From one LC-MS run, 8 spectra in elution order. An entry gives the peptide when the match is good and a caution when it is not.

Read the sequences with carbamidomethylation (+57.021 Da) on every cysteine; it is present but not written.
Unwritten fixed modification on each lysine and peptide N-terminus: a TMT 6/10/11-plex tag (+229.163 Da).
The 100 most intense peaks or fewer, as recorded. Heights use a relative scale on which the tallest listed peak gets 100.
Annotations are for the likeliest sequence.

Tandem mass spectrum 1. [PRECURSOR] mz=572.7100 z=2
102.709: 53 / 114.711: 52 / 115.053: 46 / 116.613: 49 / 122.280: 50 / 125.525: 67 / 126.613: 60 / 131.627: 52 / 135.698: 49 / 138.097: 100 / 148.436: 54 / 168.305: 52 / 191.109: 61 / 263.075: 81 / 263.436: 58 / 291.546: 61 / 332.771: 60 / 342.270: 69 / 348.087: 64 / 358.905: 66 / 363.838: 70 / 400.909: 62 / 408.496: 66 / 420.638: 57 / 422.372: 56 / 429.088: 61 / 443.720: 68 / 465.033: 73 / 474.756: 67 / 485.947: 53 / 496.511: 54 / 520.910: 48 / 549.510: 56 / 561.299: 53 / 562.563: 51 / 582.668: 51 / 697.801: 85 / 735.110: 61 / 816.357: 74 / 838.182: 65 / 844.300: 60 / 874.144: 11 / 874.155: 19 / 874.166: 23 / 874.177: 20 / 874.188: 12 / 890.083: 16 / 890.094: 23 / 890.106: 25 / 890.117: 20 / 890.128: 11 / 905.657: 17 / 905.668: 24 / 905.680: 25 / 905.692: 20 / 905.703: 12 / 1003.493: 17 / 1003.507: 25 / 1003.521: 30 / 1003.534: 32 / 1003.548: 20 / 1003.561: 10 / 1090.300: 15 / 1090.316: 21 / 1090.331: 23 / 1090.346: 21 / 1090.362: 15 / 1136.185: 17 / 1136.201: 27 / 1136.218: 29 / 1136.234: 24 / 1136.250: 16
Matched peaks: none made
Peptide call: unknown

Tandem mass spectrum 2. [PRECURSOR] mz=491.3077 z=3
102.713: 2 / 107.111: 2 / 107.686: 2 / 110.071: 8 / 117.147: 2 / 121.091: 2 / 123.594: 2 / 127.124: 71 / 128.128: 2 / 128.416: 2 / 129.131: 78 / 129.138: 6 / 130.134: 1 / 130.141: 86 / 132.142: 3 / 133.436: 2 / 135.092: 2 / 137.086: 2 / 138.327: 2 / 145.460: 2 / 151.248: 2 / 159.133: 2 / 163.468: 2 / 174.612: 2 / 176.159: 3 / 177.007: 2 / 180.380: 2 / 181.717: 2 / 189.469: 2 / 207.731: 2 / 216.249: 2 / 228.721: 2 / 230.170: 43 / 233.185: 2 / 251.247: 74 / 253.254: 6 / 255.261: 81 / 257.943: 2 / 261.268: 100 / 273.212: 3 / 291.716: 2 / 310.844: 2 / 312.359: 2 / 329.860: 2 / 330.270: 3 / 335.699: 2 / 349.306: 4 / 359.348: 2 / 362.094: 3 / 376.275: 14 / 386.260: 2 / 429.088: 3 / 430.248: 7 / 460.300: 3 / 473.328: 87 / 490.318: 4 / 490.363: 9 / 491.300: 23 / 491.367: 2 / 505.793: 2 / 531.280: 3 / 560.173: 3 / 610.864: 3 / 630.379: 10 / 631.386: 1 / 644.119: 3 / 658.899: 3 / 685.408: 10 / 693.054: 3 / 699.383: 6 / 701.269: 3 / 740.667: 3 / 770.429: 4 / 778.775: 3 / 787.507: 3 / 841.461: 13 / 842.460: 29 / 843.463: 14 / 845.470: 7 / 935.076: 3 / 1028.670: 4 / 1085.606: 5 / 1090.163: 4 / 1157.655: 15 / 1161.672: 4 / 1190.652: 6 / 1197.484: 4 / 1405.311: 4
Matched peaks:
376.275 y1
473.328 y2
685.408 y4
430.248 b2
787.507 b3
273.212 a1
230.170 whole tag
127.124 tag reporter
128.128 tag reporter
129.131 tag reporter
129.138 tag reporter
130.134 tag reporter
130.141 tag reporter
Peptide call: AEKPDPK - less likely, 30%

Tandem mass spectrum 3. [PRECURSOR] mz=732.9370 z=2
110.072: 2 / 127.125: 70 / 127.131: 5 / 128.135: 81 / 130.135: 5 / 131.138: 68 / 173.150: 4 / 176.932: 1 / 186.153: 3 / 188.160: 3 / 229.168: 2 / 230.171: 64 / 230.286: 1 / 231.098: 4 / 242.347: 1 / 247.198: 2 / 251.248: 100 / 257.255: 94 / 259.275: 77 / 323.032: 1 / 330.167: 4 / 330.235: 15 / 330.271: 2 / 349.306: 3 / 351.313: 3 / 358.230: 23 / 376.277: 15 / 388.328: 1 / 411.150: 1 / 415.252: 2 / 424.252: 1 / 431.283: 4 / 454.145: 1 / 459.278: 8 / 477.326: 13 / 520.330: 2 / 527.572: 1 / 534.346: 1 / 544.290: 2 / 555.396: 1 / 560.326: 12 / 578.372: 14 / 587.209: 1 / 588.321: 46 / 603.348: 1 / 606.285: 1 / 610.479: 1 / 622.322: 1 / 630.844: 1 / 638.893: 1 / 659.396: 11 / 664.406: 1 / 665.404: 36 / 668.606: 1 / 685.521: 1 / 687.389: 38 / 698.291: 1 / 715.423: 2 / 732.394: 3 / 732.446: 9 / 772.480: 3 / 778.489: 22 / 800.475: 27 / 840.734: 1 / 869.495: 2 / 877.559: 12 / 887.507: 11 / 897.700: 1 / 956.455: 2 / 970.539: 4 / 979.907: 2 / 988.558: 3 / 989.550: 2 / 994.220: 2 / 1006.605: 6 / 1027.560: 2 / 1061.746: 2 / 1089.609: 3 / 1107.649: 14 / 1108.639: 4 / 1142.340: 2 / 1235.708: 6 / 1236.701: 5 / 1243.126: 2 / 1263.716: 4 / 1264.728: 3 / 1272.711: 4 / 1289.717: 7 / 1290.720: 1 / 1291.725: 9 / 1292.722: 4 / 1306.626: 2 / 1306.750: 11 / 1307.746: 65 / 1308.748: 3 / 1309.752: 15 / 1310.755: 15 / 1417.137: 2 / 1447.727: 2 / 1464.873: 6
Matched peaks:
376.277 y1
477.326 y2
778.489 y5
877.559 y6
1006.605 y7
1107.649 y8
358.230 b1
459.278 b2
588.321 b3
687.389 b4
988.558 b7
1089.609 b8
970.539 b7-H2O
330.235 a1
431.283 a2
560.326 a3
659.396 a4
1464.873 parent
330.167 int. TEV
230.171 whole tag
127.125 tag reporter
127.131 tag reporter
128.135 tag reporter
130.135 tag reporter
131.138 tag reporter
Peptide call: QTEVSTITK - less likely, 35%; else QTEVSTTIK - less likely, 15%
The order of two neighbouring residues is in doubt.

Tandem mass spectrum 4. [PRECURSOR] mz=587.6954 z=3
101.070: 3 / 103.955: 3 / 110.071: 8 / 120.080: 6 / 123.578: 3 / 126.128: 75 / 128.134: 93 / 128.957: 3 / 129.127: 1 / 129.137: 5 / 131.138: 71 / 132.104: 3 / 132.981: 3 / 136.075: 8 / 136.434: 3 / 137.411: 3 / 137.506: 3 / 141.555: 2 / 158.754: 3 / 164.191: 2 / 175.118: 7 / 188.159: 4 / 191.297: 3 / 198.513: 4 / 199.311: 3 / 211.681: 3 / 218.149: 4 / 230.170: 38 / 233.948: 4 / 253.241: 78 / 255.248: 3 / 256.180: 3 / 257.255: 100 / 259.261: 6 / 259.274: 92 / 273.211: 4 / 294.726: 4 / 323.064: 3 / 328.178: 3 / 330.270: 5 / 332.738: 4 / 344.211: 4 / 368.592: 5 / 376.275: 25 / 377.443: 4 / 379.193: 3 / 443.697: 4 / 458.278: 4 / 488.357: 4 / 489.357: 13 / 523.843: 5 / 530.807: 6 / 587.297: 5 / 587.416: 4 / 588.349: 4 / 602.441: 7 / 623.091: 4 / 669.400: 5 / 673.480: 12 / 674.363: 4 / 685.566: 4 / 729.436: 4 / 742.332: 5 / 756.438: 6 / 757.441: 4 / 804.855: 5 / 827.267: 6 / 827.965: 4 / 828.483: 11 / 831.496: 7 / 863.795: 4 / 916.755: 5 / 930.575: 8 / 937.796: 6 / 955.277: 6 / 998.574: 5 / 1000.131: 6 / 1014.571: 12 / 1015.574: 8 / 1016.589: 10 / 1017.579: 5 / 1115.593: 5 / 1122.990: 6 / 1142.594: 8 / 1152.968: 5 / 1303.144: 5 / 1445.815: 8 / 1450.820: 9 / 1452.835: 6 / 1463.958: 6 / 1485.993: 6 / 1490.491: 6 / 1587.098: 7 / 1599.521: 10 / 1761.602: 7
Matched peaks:
376.275 y1
489.357 y2
602.441 y3
673.480 y4
930.575 y6
831.496 b3
1142.594 b6-NH3
101.070 imm. Q
230.170 whole tag
126.128 tag reporter
128.134 tag reporter
129.127 tag reporter
129.137 tag reporter
131.138 tag reporter
Peptide call: KEDEQALIK - more likely than not, 75%

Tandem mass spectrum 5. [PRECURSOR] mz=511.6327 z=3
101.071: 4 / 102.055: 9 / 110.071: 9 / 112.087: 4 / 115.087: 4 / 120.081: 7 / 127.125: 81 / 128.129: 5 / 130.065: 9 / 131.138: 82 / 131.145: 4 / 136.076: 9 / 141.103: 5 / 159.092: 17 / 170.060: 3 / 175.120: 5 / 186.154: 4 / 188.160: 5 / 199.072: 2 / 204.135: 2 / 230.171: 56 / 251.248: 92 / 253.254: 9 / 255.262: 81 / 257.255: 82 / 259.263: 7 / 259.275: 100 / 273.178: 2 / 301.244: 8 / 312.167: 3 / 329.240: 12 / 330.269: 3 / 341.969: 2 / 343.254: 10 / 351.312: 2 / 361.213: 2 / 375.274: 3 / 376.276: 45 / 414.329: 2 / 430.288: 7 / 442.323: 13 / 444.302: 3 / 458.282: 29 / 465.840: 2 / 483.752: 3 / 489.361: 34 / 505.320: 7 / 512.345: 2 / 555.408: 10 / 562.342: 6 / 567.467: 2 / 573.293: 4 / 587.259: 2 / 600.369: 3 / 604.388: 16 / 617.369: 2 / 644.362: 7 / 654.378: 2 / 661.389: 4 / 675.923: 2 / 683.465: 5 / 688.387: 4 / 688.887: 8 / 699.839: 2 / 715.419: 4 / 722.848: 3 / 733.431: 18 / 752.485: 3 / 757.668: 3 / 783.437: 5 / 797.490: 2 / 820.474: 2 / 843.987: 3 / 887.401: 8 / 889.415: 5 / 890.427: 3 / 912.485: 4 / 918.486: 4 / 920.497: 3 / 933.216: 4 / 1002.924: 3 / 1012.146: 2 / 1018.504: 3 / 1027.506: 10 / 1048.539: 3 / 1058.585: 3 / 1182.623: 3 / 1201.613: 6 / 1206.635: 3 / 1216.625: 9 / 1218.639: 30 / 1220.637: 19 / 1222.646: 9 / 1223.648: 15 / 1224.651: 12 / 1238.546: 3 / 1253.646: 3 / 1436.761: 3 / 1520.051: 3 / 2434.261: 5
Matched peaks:
376.276 y1
489.361 y2
604.388 y3
733.431 y4
329.240 b1
458.282 b2
644.362 b3
715.419 y4-H2O
1058.585 y6-NH3
783.437 b4-NH3
912.485 b5-NH3
1027.506 b6-NH3
301.244 a1
430.288 a2
587.259 int. WRED
102.055 imm. E
112.087 imm. R-NH3
159.092 imm. W
230.171 whole tag
127.125 tag reporter
128.129 tag reporter
131.138 tag reporter
131.145 tag reporter
Peptide call: VEWREDIK - almost certain, 98%
Modifications: only the fixed ones | Theoretical neutral mass: 1531.8764 Da

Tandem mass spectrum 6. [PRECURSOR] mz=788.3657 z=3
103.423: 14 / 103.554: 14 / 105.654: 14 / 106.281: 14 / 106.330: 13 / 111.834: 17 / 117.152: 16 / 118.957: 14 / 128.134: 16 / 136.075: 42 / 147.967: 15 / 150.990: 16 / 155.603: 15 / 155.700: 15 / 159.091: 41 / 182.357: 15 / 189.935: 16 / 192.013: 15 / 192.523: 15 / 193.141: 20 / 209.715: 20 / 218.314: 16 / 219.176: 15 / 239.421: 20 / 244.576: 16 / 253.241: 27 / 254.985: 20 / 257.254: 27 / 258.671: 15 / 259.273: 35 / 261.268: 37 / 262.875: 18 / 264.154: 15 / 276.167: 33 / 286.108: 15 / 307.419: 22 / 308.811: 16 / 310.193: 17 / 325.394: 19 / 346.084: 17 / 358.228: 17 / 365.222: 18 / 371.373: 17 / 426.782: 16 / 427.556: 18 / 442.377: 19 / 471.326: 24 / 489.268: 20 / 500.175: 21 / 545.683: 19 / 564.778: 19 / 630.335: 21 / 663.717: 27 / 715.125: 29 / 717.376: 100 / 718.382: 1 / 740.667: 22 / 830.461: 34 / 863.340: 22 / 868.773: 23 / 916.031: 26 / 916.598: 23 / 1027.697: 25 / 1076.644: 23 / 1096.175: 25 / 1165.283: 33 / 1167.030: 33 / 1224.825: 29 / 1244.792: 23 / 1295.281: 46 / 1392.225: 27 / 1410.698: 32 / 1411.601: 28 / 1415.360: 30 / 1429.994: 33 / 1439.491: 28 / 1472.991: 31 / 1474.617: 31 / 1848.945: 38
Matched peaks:
276.167 y2
358.228 b1
489.268 b2
717.376 b4
830.461 b5
136.075 imm. Y
159.091 imm. W
128.134 tag reporter
718.382 b4 iso1
Peptide call: QMIDIYSTWDNNFDDTR - less likely, 30%

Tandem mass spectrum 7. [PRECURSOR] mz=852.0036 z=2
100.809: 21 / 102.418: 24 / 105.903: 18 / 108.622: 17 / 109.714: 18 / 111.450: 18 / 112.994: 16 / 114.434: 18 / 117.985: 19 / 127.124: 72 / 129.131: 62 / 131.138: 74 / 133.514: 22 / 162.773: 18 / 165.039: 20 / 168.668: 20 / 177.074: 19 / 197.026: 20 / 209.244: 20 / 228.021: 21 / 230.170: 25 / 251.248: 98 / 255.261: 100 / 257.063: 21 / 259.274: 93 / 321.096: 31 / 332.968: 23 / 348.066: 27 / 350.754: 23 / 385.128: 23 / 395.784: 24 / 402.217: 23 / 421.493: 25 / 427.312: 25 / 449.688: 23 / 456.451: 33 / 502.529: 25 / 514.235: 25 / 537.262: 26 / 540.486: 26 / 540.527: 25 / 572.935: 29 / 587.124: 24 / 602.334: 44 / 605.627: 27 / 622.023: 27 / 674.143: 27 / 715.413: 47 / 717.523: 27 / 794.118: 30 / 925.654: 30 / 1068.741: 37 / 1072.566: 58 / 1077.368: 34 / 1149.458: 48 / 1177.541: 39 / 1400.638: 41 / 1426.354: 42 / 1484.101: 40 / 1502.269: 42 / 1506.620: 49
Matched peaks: none made
Peptide call: no reliable match

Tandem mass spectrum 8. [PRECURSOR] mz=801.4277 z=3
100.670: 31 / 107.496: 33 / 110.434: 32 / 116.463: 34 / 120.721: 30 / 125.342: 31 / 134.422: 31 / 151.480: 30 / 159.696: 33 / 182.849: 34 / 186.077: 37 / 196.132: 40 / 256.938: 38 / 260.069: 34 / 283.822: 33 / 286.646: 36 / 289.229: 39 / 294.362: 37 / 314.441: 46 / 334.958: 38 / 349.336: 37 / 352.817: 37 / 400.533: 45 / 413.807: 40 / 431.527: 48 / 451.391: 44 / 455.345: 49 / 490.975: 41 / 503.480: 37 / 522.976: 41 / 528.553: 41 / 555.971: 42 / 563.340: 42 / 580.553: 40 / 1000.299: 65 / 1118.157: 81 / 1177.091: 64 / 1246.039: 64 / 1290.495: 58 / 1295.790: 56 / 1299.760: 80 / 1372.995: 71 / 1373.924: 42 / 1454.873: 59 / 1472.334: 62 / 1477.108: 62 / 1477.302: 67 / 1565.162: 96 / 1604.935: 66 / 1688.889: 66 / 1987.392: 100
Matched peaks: none made
Peptide call: unknown

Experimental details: The biological material was derived from Mytilus galloprovincialis. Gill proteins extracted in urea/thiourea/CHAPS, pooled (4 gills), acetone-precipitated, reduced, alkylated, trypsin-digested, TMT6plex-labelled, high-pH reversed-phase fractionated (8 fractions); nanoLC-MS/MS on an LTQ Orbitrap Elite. Experimental condition: run type: fraction series; material: gills; mixed conditions: control, solvent control (acetone) and TDCPP 10 µg/L at 7 and 28 days; extract: high pH reversed-phase peptide fraction; fraction: fraction 4. Digestion protease: trypsin. Analysis was carried out on LTQ Orbitrap Elite.